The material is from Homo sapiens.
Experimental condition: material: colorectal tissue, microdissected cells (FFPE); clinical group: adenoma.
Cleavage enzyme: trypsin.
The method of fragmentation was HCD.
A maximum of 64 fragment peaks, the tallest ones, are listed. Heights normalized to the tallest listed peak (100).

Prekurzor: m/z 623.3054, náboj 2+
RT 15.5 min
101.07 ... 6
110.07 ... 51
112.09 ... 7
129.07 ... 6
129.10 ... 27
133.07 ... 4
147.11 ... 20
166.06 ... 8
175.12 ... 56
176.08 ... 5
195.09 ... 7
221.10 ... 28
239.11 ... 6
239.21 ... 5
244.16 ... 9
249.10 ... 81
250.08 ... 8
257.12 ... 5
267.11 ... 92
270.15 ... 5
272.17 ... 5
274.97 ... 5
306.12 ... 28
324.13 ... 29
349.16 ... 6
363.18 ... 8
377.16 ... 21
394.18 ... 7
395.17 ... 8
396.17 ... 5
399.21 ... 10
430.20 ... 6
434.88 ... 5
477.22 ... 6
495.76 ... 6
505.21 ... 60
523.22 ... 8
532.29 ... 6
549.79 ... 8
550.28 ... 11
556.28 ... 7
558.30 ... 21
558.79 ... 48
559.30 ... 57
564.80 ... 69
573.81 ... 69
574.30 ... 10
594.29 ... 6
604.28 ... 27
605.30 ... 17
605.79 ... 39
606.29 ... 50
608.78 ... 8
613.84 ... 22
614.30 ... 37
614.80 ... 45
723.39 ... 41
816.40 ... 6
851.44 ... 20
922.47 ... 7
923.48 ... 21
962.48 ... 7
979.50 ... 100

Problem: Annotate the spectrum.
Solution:
y1	175.12
y3	399.21
y6	723.39
y7	851.44
y8	922.47
y9	979.50
y10^2	558.79
b2	267.11
b3	324.13
b4	395.17
b5	523.22
y9-NH3	962.48
y10-H2O^2	549.79
b2-H2O	249.10
b3-H2O	306.12
b4-H2O	377.16
b5-H2O	505.21
b6-H2O	604.28
a2	239.11
prec-H2O^2	614.30
internal-GA	129.07
internal-HG	195.09
internal-GAQ	257.12
internal-HGAQ	394.18
imm(Q)	101.07
imm(H)	110.07
imm(R-NH3)	112.09
y10^2+i	559.30
prec-H2O^2+i	614.80

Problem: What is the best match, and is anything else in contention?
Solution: EHGAQVPQHSR (prob. 0.99)

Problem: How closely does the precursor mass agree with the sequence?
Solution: Compared with the calculated m/z (623.3078), the error amounts to -3.8 ppm.